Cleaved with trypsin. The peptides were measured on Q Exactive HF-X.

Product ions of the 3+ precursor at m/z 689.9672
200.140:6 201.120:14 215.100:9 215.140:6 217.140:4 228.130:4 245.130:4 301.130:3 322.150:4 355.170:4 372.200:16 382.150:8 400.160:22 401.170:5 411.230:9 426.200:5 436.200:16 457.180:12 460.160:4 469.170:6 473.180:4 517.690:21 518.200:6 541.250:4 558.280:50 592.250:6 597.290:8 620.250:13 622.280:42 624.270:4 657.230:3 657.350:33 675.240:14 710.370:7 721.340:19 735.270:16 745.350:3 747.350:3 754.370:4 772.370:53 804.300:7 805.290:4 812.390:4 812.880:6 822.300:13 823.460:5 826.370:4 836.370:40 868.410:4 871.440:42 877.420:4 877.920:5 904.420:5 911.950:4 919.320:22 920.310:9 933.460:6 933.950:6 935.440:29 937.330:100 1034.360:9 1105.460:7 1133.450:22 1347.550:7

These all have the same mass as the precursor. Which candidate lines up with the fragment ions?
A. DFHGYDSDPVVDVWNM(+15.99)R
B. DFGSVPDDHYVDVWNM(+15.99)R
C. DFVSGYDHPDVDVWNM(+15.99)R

Final answer: A, DFHGYDSDPVVDVWNM(+15.99)R. In terms of matched b and y ions, the counts are 16 for A, 8 for B and 8 for C.

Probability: 99%
Matched peaks: int(VD) at 215.100; int(WN) at 301.130; y2 at 322.150; y3-CH4SO at 372.200; b3-H2O at 382.150; b3 at 400.160; y3 at 436.200; b4 at 457.180; b8-H2O^2 at 460.160; b8^2 at 469.170; int(HGYD) at 473.180; b9^2 at 517.690; y4-CH4SO at 558.280; a5 at 592.250; b5 at 620.250; y4 at 622.280; y5 at 721.340; b6 at 735.270; y6-CH4SO at 772.370; b7-H2O at 804.300; b7 at 822.300; y14-NH3^2 at 826.370; y6 at 836.370; y7-CH4SO at 871.440; b8-H2O at 919.320; y7 at 935.440; b8 at 937.330; a10 at 1105.460; b10 at 1133.450; b12 at 1347.550